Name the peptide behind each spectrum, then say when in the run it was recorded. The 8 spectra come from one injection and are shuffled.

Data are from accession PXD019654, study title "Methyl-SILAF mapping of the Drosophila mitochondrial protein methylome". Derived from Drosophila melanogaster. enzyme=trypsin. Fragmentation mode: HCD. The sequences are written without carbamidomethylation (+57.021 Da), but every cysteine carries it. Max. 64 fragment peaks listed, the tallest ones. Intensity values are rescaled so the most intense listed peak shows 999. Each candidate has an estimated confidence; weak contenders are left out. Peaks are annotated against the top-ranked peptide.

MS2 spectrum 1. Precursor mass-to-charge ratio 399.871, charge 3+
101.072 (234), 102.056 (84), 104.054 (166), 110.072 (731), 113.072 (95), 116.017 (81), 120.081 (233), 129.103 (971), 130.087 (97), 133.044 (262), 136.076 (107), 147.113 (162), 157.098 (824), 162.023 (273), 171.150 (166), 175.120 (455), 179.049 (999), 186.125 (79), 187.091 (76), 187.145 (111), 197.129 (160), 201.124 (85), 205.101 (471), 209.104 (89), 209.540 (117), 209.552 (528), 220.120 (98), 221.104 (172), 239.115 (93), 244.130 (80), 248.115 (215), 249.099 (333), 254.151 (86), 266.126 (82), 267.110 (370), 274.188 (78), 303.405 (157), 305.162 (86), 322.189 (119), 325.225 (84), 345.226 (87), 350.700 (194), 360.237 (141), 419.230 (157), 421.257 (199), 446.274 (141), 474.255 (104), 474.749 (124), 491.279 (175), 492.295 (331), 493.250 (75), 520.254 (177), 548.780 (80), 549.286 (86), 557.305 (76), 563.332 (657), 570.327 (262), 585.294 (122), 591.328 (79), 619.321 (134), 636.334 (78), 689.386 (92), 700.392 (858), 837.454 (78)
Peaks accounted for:
175.120	y1 +R
322.189	y2 +F
421.257	y3 +V
492.295	y4 +A
563.332	y5 +A
700.392	y6 +H
350.700	y6 2+
837.454	y7 +H
419.230	y7 2+
548.780	y9 2+ +MQ
305.162	y2-NH3
474.749	y8-NH3 2+
205.101	a2
101.072	Imm-Q
104.054	Imm-M
110.072	Imm-H
120.081	Imm-F
549.286	y9 2+ M+1
Candidate: TMQHHAAVFR [confident, 99%]
tR = 48.3 min

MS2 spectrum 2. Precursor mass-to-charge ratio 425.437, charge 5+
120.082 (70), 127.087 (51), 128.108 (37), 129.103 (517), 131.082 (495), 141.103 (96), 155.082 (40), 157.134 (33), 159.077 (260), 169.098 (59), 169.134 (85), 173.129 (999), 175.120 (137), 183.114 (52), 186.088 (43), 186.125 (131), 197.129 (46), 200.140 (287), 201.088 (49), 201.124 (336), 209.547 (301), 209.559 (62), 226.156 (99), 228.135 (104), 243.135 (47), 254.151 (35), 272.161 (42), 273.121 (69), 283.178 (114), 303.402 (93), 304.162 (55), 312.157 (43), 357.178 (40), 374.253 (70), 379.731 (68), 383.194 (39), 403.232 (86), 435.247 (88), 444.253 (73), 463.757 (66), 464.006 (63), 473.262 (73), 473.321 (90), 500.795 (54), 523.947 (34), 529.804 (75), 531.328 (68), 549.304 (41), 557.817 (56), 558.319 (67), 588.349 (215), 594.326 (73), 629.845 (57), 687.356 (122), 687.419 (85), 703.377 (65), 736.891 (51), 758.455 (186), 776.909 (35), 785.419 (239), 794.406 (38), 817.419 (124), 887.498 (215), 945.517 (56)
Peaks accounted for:
175.120	y1 +R
304.162	y2 +E
403.232	y3 +V
531.328	y4 +K
703.377	y6 +GD
817.419	y7 +N
945.517	y8 +K
473.262	y8 2+
529.804	y9 2+ +I
594.326	y10 2+ +E
629.845	y11 2+ +A
687.356	y12 2+ +D
736.891	y13 2+ +V
785.419	y14 2+ +P
523.947	y14 3+
201.124	b2 +SL
272.161	b3 +A
776.909	y14-NH3 2+
183.114	b2-H2O
254.151	b3-H2O
173.129	a2
283.178	int(PGK)
312.157	int(PVD)
383.194	int(PVDA)
Candidate: SLAPGKPVDAEIKNGDKVER [confident, 99%]
tR = 65.1 min

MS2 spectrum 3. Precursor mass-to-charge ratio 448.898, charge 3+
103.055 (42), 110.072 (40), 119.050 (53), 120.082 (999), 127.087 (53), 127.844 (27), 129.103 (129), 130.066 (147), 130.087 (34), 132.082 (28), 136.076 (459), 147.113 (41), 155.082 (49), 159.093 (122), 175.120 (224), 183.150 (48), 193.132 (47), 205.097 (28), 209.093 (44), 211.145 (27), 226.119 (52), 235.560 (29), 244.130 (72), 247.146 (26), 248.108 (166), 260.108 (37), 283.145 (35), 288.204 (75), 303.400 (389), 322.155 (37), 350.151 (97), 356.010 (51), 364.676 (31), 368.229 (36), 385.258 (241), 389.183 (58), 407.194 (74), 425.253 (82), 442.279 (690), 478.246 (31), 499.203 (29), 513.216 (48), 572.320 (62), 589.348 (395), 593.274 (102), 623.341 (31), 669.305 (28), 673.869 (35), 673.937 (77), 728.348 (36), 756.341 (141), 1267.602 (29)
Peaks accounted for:
175.120	y1 +R
288.204	y2 +L
385.258	y3 +P
193.132	y3 2+
442.279	y4 +G
589.348	y5 +F
244.130	b2 +DK
407.194	b3 +Y
593.274	b4 +W
756.341	b5 +Y
368.229	y3-NH3
425.253	y4-NH3
572.320	y5-NH3
226.119	b2-H2O
389.183	b3-H2O
728.348	a5
127.087	int(GP-CO)
155.082	int(GP)
183.150	int(PL-CO)
205.097	int(FG)
211.145	int(PL)
322.155	int(YW-CO)
350.151	int(YW)
478.246	int(KYW)
513.216	int(YWY)
120.082	Imm-F
136.076	Imm-Y
159.093	Imm-W
Candidate: DKYWYFGPLR [confident, 99%]
tR = 119.5 min

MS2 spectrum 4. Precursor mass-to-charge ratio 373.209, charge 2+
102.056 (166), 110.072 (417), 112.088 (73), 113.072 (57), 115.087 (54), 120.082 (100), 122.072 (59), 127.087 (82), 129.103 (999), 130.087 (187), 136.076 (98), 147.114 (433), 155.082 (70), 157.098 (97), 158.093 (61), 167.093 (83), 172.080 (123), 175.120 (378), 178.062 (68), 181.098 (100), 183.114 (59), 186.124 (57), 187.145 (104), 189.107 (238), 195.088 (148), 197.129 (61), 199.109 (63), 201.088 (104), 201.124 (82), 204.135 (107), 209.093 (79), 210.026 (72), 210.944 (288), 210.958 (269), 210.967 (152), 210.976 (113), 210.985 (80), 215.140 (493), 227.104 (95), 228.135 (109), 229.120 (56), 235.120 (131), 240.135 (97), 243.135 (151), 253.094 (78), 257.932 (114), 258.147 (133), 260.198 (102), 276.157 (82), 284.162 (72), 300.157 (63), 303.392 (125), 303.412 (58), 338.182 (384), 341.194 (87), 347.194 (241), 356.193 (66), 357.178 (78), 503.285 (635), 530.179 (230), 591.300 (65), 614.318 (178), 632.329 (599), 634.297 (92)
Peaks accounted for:
147.114	y1 +K
276.157	y2 +E
347.194	y3 +A
503.285	y5 +GV
632.329	y6 +E
243.135	b2 +IE
300.157	b3 +G
129.103	y1-H2O
130.087	y1-NH3
258.147	y2-H2O
614.318	y6-H2O
215.140	a2
228.135	int(GVA)
357.178	int(EGVA)
102.056	Imm-E
Candidate: IEGVAEK [confident, 99%]
tR = 44.0 min

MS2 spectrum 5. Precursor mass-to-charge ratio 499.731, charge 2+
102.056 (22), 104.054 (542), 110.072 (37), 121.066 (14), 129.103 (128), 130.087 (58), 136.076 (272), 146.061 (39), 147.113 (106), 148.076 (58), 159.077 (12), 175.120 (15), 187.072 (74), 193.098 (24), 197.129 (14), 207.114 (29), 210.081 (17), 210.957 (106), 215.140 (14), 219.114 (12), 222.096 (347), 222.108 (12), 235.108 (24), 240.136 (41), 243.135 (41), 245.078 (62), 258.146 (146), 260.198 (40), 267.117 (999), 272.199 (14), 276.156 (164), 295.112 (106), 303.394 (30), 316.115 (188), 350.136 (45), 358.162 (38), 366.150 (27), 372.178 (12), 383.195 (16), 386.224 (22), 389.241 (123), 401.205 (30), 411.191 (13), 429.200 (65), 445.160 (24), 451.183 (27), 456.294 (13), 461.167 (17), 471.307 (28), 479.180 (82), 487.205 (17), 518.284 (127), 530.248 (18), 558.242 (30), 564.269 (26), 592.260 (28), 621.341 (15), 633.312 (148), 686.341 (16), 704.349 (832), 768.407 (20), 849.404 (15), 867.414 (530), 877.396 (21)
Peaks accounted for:
147.113	y1 +K
276.156	y2 +E
389.241	y3 +I
518.284	y4 +E
633.312	y5 +D
704.349	y6 +A
867.414	y7 +Y
295.112	b2 +MY
366.150	b3 +A
129.103	y1-H2O
130.087	y1-NH3
258.146	y2-H2O
686.341	y6-H2O
849.404	y7-H2O
267.117	a2
159.077	int(AD-CO)
187.072	int(AD)
207.114	int(YA-CO)
215.140	int(EI-CO)
235.108	int(YA)
243.135	int(EI)
245.078	int(DE)
316.115	int(ADE)
350.136	int(YAD)
358.162	int(DEI)
372.178	int(EIE)
429.200	int(ADEI)
479.180	int(YADE)
487.205	int(DEIE)
102.056	Imm-E
104.054	Imm-M
136.076	Imm-Y
Candidate: MYADEIEK [confident, 99%]
tR = 64.2 min

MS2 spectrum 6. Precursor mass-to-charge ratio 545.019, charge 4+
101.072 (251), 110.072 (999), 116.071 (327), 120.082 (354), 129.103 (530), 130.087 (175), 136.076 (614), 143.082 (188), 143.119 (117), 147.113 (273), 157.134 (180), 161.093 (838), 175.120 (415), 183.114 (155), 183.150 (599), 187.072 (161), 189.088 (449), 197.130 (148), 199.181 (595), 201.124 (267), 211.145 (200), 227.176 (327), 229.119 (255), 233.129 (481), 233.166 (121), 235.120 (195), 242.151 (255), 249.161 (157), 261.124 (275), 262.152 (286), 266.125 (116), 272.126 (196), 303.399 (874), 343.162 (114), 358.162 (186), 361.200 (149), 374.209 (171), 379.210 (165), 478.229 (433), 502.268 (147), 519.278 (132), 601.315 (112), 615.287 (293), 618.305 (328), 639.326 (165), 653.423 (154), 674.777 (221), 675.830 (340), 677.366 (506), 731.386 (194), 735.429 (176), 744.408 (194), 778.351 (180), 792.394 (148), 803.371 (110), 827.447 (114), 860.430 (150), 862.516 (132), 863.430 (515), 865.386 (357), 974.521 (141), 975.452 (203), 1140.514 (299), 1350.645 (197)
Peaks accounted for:
175.120	y1 +R
262.152	y2 +S
478.229	y4 +SE
615.287	y5 +H
778.351	y6 +Y
865.386	y7 +S
1140.514	y9 +FQ
1350.645	y11 +PI
675.830	y11 2+
189.088	b2 +TS
519.278	b9 2+
161.093	a2
374.209	int(PYL)
379.210	int(LQH)
502.268	int(PYLQ)
639.326	int(PYLQH)
101.072	Imm-Q
110.072	Imm-H
120.082	Imm-F
136.076	Imm-Y
Candidate: TSPYLQHPIFQSYHSESR [confident, 99%]
Likely co-fragmented peptide: LDEIQEWR (2+), giving b2 229.119, b3 358.162, y2 361.200, y4 618.305, y5 731.386, y6 860.430, y7 975.452
tR = 88.4 min

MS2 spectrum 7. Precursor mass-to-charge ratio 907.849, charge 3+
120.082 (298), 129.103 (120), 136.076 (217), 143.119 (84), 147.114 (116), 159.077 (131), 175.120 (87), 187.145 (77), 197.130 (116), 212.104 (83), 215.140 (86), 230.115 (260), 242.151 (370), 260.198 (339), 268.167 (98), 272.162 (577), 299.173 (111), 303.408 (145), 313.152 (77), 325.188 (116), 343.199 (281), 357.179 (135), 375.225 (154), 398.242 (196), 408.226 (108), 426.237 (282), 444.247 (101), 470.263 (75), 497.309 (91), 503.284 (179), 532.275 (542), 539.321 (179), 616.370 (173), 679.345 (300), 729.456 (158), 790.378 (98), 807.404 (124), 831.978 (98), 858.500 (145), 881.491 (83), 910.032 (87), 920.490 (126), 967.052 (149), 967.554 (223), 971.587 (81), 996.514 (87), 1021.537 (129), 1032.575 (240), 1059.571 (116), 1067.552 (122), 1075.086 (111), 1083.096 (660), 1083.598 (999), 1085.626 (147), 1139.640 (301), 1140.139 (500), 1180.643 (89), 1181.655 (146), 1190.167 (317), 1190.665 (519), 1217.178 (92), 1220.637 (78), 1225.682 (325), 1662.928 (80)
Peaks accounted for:
147.114	y1 +K
260.198	y2 +L
375.225	y3 +D
503.284	y4 +Q
616.370	y5 +L
729.456	y6 +L
858.500	y7 +E
971.587	y8 +L
1085.626	y9 +N
831.978	y15 2+
910.032	y16 2+ +R
967.052	y17 2+ +N
1032.575	y18 2+ +M
1083.096	y19 2+ +T
1139.640	y20 2+ +L
1190.167	y21 2+ +T
1225.682	y22 2+ +A
159.077	b2 +TG
272.162	b3 +I
343.199	b4 +A
444.247	b5 +T
1059.571	b10
129.103	y1-H2O
1181.655	y21-NH3 2+
1217.178	y22-NH3 2+
325.188	b4-H2O
426.237	b5-H2O
539.321	b6-H2O
187.145	int(TL-CO)
197.130	int(PV)
215.140	int(TL)
242.151	int(LQ)
357.179	int(NLE)
398.242	int(GLNL)
408.226	int(PPVN)
470.263	int(LNLE)
967.554	y17 2+ M+1
1083.598	y19 2+ M+1
1140.139	y20 2+ M+1
1190.665	y21 2+ M+1
Candidate: TGIATLTMNRPPVNGLNLELLQDLK [fairly confident, 90%]
tR = 137.8 min

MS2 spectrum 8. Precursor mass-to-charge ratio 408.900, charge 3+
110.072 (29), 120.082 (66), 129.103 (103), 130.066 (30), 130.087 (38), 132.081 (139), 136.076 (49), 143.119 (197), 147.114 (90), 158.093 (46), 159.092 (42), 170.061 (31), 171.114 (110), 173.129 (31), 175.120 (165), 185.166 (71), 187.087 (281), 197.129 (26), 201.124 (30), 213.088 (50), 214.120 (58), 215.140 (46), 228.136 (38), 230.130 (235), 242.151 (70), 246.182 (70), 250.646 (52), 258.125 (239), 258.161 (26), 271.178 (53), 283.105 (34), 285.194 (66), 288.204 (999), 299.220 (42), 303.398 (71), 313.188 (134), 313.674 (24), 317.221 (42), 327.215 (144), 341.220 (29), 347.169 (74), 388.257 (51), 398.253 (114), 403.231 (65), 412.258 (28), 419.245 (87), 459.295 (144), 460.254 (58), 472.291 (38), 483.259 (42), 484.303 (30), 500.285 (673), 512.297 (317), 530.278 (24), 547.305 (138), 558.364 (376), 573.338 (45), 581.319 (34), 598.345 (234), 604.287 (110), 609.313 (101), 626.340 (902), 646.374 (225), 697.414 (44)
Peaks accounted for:
175.120	y1 +R
288.204	y2 +L
403.231	y3 +D
500.285	y4 +P
250.646	y4 2+
327.215	b3 +RGI
398.253	b4 +A
512.297	b5 +N
626.340	b6 +N
313.674	b6 2+
158.093	y1-NH3
271.178	y2-NH3
483.259	y4-NH3
609.313	b6-NH3
299.220	a3
484.303	a5
598.345	a6
143.119	int(GI-CO)
171.114	int(GI)
197.129	int(VP)
213.088	int(PD)
214.120	int(NV)
242.151	int(GIA)
Candidate: RGIANNVPDLR [confident, 99%]
tR = 73.8 min